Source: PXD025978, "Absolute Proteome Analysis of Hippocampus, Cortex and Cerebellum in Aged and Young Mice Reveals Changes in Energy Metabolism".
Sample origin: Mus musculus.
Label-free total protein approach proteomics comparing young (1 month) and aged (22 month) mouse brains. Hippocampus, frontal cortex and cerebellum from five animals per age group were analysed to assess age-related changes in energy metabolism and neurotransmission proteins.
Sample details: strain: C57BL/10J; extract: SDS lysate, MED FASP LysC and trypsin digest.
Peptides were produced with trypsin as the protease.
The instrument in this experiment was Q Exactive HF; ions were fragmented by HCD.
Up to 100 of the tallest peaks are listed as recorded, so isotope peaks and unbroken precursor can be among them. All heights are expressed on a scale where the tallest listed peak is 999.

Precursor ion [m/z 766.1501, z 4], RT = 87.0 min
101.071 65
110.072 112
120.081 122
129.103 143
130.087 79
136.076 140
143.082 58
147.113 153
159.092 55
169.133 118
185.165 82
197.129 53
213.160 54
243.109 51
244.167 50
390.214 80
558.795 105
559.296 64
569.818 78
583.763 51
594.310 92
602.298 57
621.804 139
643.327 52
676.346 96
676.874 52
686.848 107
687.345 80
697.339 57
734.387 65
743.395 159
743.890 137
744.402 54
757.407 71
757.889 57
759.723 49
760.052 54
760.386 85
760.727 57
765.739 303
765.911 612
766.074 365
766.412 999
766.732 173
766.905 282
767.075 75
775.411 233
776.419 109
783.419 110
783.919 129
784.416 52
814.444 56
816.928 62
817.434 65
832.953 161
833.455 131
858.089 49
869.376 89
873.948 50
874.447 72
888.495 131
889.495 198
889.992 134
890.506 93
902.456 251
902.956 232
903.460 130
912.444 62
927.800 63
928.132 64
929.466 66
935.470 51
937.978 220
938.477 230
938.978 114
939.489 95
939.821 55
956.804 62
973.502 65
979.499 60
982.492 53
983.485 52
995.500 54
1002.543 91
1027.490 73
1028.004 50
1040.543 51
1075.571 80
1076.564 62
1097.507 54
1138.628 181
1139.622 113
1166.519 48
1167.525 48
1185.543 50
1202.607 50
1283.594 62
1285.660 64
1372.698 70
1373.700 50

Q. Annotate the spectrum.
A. immonium H at 110.072, immonium F at 120.081, y1-H2O at 129.103, y1-NH3 at 130.087, y1 at 147.113, immonium W at 159.092, int. AGN at 243.109, y3 at 390.214, b11 2+ at 558.795, b11 2+ isotope at 559.296, b12 2+ at 594.310, y5 at 602.298, y11 2+ at 643.327, b7 at 676.346, y12 2+ at 686.848, y12 2+ isotope at 687.345, y13-H2O 2+ at 734.387, y13 2+ at 743.395, y13 2+ isotope at 743.890, b8-H2O at 757.407, b8 at 775.411, b8 isotope at 776.419, y14 2+ at 816.928, y14 2+ isotope at 817.434, y15 2+ at 873.948, y15 2+ isotope at 874.447, b9 at 888.495, y16 2+ at 902.456, y16 2+ isotope at 902.956, y16 2+ 2nd isotope at 903.460, y17-NH3 2+ at 929.466, y17 2+ at 937.978, y17 2+ isotope at 938.477, y17 2+ 2nd isotope at 938.978, y18 2+ at 973.502, b10 at 1002.543, y11 at 1285.660, y12 at 1372.698, y12 isotope at 1373.700

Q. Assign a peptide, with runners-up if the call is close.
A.
* VAGHPDVVINNAAGNFISPSERLTPN[+0.9840]GWK (high)

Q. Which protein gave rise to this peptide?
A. 2,4-dienoyl-CoA reductase [(3E)-enoyl-CoA-producing], mitochondrial (Decr1, Q9CQ62), residues 134 to 162.

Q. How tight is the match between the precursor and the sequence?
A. Using the theoretical m/z of 766.1427, one obtains an error of +9.6 ppm.

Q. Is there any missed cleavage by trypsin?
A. Missed cleavages: 1; C-terminal to R22.

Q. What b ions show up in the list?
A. b7, b8, b9, b10, b11 and b12.